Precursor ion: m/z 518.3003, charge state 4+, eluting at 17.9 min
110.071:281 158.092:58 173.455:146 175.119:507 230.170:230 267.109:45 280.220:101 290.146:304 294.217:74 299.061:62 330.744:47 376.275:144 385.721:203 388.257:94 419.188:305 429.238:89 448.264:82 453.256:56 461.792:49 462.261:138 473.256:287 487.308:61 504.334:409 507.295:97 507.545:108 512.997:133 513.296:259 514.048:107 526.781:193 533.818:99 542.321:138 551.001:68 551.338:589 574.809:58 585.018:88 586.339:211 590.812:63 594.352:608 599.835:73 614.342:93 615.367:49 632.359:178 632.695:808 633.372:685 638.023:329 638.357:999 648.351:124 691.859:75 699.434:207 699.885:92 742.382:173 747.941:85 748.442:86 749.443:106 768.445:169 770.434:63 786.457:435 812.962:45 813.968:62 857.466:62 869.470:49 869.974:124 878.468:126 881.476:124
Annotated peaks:
mz,ion
158.09,y1-NH3
175.12,y1
230.17,tag ion
290.15,y2
294.22,b1(2+)
388.26,b3(2+)
419.19,y3
461.79,b4(2+)
513.00,b8(3+)
514.05,precursor-NH3(4+)
533.82,b6(2+)
551.34,b9(3+)
574.81,y8(2+)
594.35,b10(3+)
632.70,b11(3+)
691.86,y10(2+)
742.38,y11(2+)
First choice: [+229.1629]-K[+229.1629]TSFGSLK[+229.1629]DEDR
Match probability: 99%
Could also be: nothing close
Modifications: a TMT 6/10/11-plex tag on the N-terminus, a TMT 6/10/11-plex tag on K1 and a TMT 6/10/11-plex tag on K8
Molecular formula: C82[13C]12H155N20[15N]3O28
Calculated mass: 2069.1726 Da
Error: -0.2 ppm
Backbone bonds with an ion: 9 of 11
From protein: NADH dehydrogenase [ubiquinone] flavoprotein 1, mitochondrial (NDUFV1, P49821)
Position in protein: 29-40

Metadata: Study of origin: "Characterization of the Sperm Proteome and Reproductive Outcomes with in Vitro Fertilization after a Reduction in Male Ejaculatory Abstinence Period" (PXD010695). Source organism: Homo sapiens. Sample conditions: material: sperm from semen; clinical group: normal. Enzyme used for proteolysis: trypsin. Instrument: Orbitrap Fusion, HCD.